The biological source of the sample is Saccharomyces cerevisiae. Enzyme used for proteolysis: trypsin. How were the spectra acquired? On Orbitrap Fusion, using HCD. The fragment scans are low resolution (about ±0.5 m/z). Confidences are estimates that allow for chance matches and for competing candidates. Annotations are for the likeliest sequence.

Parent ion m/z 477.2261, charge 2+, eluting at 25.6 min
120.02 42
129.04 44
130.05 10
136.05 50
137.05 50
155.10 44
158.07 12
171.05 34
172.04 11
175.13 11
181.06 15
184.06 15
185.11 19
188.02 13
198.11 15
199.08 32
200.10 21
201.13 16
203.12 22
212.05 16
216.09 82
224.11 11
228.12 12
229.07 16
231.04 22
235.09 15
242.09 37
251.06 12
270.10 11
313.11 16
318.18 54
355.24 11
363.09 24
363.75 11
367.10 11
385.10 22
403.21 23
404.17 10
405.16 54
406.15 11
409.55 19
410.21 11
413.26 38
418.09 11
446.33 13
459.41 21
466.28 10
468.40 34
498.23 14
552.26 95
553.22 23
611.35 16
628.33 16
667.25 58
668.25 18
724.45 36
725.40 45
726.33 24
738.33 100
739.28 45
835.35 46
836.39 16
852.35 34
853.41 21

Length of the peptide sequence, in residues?
The peptide has 8 residues.

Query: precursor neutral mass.
In daltons, 952.438, from (m/z − 1.00728) × 2.

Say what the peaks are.
y1	155.10
y2	318.18
y3	405.16
y4	552.26
y5	667.25
y6	738.33
y7	852.35
b2	216.09
y1-H2O	137.05
b2-H2O	198.11
b2-NH3	199.08
b3-NH3	270.10
b4-NH3	385.10
a2	188.02
parent-H2O 2+	468.40
immonium F	120.02
immonium Y	136.05
y3 13C	406.15
y4 13C	553.22
y5 13C	668.25
y6 13C	739.28
y7 13C	853.41

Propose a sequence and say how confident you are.
TNADFSYK(+8) 99%

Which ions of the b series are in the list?
b2.

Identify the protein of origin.
Protein RFS1 (RFS1, P38234), residues 61 to 68.

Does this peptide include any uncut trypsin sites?
No, none.